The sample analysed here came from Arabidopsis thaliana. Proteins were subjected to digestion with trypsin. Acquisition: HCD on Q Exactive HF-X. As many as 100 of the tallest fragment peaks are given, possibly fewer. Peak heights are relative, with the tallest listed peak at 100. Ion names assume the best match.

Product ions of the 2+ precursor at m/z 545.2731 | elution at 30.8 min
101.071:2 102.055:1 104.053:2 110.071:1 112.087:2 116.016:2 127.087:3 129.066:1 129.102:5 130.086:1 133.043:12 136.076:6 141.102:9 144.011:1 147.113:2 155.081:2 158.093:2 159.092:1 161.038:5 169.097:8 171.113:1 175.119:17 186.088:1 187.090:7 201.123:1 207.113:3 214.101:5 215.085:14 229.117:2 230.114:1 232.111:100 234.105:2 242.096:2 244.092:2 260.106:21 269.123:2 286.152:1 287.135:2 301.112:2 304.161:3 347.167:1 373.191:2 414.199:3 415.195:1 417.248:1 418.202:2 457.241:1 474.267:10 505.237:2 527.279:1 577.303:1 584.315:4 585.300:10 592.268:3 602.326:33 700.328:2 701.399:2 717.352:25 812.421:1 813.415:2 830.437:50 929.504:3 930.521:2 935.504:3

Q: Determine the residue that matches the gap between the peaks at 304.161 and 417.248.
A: The gap comes to 113.087. The residue that fits is leucine or isoleucine (L/I), residue mass 113.084.

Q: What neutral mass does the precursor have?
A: 1088.532 Da, found by subtracting 1.00728 from the m/z and multiplying the difference by 2.

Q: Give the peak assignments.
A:
101.071,Q immonium
102.055,E immonium
112.087,R-NH3 immonium
133.043,a1
158.093,y1-NH3
171.113,int. GI
175.119,y1
186.088,int. QG
201.123,int. LD-CO
229.117,int. LD
232.111,a2
242.096,b2-H2O
244.092,int. DQ
260.106,b2
286.152,y2-H2O
287.135,y2-NH3
301.112,int. DQG
304.161,y2
373.191,b3
414.199,int. LDQG
417.248,y3
457.241,y4-NH3
474.267,y4
584.315,y5-H2O
585.300,y5-NH3
602.326,y5
700.328,y6-NH3
717.352,y6
812.421,y7-H2O
813.415,y7-NH3
830.437,y7
929.504,y8

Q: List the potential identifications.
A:
- C[Carbamidomethyl]VLDQGIER	secure

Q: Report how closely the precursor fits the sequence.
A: That is an error of +2.9 ppm, since the calculated m/z is 545.2715.

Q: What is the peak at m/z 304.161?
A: Identity of m/z 304.161: y2 - the last 2 residues (ER), charge 1+.

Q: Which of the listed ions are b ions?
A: b2 and b3.